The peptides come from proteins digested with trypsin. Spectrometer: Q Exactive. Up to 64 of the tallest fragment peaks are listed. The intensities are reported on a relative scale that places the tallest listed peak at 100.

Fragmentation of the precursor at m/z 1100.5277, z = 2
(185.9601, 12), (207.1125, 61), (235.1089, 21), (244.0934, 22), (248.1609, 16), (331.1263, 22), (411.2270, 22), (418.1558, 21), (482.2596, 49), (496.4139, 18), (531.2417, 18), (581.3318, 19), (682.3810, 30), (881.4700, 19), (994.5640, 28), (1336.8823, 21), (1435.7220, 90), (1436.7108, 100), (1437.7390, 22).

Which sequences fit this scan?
{"AYSSDQIYDYLAQTVAYTK": 0.99}

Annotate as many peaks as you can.
mz,ion
207.1125,a2
235.1089,b2
244.0934,int. DQ
248.1609,y2
331.1263,int. SDQ
411.2270,y3
418.1558,int. SSDQ
482.2596,y4
581.3318,y5
682.3810,y6
881.4700,y8
994.5640,y9
1435.7220,y12

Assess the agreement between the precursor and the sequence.
Calculated m/z: 1100.5259; error: +1.7 ppm.

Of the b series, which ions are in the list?
b2.